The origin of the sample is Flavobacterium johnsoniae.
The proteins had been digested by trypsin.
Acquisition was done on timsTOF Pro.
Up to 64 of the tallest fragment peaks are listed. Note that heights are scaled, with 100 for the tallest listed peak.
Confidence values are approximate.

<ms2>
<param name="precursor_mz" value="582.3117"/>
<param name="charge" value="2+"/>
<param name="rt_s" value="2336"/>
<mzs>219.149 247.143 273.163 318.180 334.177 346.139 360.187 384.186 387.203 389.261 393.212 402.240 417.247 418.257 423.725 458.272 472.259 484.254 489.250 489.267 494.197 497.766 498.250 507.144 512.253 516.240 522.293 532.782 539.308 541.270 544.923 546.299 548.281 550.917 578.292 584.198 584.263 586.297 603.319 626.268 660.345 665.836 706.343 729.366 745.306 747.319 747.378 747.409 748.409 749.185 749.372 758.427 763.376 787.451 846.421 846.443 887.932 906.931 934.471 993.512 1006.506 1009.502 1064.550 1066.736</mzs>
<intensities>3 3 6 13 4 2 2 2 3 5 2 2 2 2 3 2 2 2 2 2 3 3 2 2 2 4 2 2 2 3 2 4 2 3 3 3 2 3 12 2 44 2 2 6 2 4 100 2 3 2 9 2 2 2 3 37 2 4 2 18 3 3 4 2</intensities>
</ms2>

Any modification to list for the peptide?
None to report.

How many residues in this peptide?
It contains 13 residues.

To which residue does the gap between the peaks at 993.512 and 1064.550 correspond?
Difference 71.038, in line with alanine (A) (residue mass 71.037).

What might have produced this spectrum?
VAFVSGGGSGIGR
Chance of being right: 99%

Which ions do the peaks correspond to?
747.38 → y9
660.35 → y8
846.44 → y10
993.51 → y11
318.18 → b3
603.32 → y7
729.37 → y9-18
1064.55 → y12
334.18 → int. FVS
546.30 → y6
423.73 → y10^2
247.14 → int. FV
586.30 → y7-17
219.15 → int. FV-28
417.25 → b4
532.78 → y12^2
402.24 → y4
472.26 → y5-17

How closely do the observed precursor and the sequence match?
Computed m/z 582.3120, giving -0.5 ppm error.